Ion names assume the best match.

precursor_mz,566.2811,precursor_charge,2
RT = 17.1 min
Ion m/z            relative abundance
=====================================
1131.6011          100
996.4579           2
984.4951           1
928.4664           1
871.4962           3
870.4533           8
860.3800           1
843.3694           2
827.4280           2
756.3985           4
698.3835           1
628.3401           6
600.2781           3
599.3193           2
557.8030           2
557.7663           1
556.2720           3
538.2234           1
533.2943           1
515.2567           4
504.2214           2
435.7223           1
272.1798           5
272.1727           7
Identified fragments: 272.1727 is y2 +PR | 515.2567 is y4 +QD | 628.3401 is y5 +L | 756.3985 is y6 +Q | 870.4533 is y7 +N | 435.7223 is y7++ | 984.4951 is y8 +N | 504.2214 is b4 | 860.3800 is b7 +LQD | 600.2781 is b5-NH3 | 843.3694 is b7-NH3 | 557.7663 is precursor-NH3++
Top hit: FNNQLQDPR [99%]
Formula: C48H74N16O16; Calculated mass: 1130.5469 Da; Precursor error: +0.7 ppm; Cleavages seen: 6 of 8; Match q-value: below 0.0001; Protein match: Dipeptidase 1 (DPEP1, Q3SZM7); Species: Bos taurus

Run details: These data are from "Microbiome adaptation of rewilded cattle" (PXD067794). The sample derives from Bos taurus. Recorded for this sample: material: feces; setting: rewilded free-ranging herd, forest and coastal foraging; extract: microbial cell protein, in-gel tryptic digest. Proteolysis: trypsin. Data acquired on timsTOF Pro.